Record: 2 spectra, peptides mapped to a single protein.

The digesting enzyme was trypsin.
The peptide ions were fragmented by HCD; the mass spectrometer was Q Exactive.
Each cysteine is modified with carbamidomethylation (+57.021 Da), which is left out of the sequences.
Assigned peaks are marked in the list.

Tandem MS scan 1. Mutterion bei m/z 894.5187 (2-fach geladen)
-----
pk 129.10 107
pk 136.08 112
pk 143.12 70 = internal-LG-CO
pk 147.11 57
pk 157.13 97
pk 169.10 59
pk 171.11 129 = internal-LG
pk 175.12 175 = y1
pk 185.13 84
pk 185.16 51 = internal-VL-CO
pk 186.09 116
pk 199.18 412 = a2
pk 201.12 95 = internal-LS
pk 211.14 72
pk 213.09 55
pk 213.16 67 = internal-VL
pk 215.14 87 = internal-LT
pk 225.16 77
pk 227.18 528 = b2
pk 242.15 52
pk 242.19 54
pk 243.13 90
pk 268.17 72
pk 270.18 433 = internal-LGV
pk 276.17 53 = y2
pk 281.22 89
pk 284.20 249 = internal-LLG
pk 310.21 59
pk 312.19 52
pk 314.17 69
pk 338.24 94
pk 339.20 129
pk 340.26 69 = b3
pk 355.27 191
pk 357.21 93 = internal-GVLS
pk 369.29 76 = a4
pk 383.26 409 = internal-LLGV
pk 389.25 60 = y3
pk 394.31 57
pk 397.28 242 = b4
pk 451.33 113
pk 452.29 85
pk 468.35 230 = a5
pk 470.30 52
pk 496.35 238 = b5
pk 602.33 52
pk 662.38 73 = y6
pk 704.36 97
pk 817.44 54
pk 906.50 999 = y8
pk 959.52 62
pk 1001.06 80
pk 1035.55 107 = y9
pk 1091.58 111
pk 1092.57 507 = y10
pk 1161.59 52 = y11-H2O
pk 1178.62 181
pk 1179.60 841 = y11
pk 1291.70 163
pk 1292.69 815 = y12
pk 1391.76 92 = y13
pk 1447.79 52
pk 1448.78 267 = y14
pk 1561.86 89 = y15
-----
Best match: LLLGVLSGQ[+0.9840]PFSSVLTR
Estimated confidence: 0.99
Next best: none

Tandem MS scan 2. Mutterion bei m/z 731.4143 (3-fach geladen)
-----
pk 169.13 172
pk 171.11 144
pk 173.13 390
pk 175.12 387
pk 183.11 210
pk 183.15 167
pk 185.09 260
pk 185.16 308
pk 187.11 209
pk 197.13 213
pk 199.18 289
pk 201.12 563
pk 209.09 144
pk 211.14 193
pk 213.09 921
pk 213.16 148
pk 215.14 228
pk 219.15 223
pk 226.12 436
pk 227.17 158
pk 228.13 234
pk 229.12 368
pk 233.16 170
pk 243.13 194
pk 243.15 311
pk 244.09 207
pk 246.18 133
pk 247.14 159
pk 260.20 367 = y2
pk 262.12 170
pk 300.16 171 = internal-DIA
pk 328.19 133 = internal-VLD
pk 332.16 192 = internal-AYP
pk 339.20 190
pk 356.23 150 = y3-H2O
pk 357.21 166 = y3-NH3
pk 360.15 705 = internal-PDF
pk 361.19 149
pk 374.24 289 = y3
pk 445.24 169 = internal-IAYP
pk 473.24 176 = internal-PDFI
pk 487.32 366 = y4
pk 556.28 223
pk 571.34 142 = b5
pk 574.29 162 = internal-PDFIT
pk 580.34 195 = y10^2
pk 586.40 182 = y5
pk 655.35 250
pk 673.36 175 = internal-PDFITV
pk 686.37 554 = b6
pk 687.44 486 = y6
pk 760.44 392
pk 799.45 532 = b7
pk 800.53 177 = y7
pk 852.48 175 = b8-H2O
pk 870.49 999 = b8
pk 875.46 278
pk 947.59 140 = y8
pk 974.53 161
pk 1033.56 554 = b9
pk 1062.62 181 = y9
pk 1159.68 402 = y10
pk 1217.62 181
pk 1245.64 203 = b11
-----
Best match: KTQ[+0.9840]VLDIAYPDFITVLNKL
Estimated confidence: 0.95
Next best: none

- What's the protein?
  3-phosphoshikimate 1-carboxyvinyltransferase (aroA, A3DGD9, Acetivibrio thermocellus).

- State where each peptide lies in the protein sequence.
  LLLGVLSGQPFSSVLTR (96-112), KTQVLDIAYPDFITVLNKL (405-423).

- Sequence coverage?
  Coverage: 36 of 423 residues, 9%.